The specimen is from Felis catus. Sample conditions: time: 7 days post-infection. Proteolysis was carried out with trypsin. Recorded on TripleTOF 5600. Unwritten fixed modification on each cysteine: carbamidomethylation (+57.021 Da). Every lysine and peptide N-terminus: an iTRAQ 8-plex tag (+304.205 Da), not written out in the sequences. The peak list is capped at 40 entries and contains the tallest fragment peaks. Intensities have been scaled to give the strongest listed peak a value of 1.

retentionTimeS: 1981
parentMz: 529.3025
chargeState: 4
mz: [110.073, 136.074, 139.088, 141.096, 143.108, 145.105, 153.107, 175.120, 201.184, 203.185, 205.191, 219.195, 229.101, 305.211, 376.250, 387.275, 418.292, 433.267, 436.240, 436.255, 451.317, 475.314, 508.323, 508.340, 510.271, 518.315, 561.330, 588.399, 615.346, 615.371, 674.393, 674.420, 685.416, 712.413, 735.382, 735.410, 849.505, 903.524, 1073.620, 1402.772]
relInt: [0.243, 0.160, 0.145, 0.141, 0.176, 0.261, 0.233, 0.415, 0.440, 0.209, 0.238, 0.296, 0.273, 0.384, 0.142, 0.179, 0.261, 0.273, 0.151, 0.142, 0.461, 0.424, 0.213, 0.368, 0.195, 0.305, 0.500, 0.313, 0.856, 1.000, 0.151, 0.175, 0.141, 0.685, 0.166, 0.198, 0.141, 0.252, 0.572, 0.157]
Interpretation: ALREELGITDPPMLVR - near certain
PTMs: only the fixed ones | Precursor error: -3.0 ppm | Explained intensity: 35% | Backbone bonds with an ion: 9 of 15 | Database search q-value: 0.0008 | Protein: Ubiquinone biosynthesis protein COQ4 homolog, mitochondrial (COQ4, A0ABI7YN99) | Position in protein: 263-278
Peak identities: y1 175.120, y3 387.275, y4 518.315, y5 615.371, y6 712.413, y13^2 735.382, b1 376.250, b5 903.524, b7 1073.620, b10 1402.772, whole tag 305.211